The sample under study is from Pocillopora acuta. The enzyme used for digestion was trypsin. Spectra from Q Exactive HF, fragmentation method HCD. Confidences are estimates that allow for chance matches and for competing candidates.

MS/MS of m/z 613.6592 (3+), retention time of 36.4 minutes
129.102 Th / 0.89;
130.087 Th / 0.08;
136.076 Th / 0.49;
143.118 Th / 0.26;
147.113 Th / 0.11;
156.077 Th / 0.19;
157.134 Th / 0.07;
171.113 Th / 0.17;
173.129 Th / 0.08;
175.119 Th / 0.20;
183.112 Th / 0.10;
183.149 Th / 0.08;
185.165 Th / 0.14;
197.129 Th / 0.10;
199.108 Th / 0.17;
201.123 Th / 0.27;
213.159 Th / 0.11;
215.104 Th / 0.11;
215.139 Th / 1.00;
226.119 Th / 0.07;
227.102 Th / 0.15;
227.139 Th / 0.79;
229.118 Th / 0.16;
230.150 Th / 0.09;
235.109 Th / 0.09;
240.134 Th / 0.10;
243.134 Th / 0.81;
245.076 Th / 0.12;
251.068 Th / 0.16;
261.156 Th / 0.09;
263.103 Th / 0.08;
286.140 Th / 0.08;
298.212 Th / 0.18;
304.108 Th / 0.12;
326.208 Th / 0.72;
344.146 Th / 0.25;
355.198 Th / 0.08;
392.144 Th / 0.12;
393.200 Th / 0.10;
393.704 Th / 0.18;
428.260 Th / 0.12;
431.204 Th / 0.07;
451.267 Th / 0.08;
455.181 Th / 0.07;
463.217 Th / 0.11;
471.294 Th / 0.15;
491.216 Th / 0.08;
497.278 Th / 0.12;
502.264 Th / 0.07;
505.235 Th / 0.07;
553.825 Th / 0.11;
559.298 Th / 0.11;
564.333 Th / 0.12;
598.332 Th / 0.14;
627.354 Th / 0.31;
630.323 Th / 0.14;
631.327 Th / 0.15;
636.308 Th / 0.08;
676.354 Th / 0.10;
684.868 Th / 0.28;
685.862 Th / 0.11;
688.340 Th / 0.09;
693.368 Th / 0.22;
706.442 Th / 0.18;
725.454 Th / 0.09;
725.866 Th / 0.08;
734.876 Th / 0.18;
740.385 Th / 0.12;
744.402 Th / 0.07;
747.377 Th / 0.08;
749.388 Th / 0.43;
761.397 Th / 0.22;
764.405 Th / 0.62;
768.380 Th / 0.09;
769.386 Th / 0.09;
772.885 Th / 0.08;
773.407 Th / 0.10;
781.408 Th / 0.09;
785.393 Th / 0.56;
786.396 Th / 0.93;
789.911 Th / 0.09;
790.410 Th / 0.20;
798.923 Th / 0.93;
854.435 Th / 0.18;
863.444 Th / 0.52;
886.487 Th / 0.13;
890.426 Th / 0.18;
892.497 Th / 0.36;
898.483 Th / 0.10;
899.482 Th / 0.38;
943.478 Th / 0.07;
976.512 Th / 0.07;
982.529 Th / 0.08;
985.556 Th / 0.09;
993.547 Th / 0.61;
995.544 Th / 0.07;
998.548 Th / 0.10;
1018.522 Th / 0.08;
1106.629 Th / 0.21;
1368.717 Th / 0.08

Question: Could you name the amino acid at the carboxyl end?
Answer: Lysine [K].

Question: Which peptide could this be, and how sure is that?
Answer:
- IEVEDFLTKAENFRK | almost certain

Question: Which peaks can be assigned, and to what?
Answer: {"y1": 147.113, "y5": 693.368, "y6": 764.405, "y7": 892.497, "y8": 993.547, "y8++": 497.278, "y9": 1106.629, "y10++": 627.354, "y11": 1368.717, "y11++": 684.868, "y12++": 749.388, "y13++": 798.923, "y14++": 863.444, "b2": 243.134, "y1-H2O": 129.102, "y1-NH3": 130.087, "y6-NH3": 747.377, "y12-H2O++": 740.385, "y13-H2O++": 789.911, "y13-NH3++": 790.410, "y14-H2O++": 854.435, "a2": 215.139, "int. VED": 344.146, "int. EDF": 392.144, "int. VEDF": 491.216}

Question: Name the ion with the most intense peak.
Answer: m/z 215.139 is due to a2, that is, the first 2 residues (IE), charge 1+, minus CO.

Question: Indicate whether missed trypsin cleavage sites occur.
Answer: Missed cleavage count: 2; located after K9 and R14.

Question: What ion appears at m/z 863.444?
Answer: You are looking at y14++ at m/z 863.444, which corresponds to the last 14 residues (EVEDFLTKAENFRK), charge 2+.

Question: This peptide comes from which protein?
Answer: Uncharacterized protein (pdam_00002946, A0A3M6U8U5, Pocillopora damicornis), residues 77 to 91.